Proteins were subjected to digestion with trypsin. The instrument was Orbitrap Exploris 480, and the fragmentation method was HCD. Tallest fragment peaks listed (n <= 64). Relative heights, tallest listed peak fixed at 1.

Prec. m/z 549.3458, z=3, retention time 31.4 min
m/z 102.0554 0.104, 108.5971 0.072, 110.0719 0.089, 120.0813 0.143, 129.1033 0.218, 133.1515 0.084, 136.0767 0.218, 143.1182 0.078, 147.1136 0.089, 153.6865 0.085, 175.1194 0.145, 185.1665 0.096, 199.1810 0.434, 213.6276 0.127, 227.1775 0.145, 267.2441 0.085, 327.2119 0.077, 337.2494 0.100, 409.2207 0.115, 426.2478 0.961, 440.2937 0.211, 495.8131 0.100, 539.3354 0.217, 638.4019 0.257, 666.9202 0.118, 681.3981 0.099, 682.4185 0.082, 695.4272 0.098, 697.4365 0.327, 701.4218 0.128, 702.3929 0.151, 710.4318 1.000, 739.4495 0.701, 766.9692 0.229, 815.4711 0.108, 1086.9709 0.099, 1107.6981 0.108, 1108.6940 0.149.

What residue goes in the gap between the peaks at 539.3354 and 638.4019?
That is a gap of 99.0665, so it matches valine (V) (residue mass 99.0684).

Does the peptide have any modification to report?
No reportable modification.

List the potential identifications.
LLSLRNPLTVLPGPR - 0.99

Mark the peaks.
{"y1": 175.1194, "a2": 199.1810, "y4^2+": 213.6276, "b2": 227.1775, "y4-NH3": 409.2207, "y4": 426.2478, "b9-H2O^2+": 495.8131, "y5": 539.3354, "y6": 638.4019, "y12^2+": 666.9202, "b6": 697.4365, "y13-H2O^2+": 701.4218, "y13^2+": 710.4318, "y7": 739.4495, "y14^2+": 766.9692, "b10": 1107.6981, "b10 isotope": 1108.6940}

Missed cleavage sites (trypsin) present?
Missed cleavage count: 1; located after R5.

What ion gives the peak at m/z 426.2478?
The annotation at m/z 426.2478 is y4, which stands for the last 4 residues (PGPR), charge 1+.

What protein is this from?
Sporulation stage II protein D, amidase enhancer LytB N-terminal (DEACI_2348, A0A8S0WYU4), residues 355 to 369.

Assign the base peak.
m/z 710.4318 represents y13^2+, namely the last 13 residues (SLRNPLTVLPGPR), charge 2+.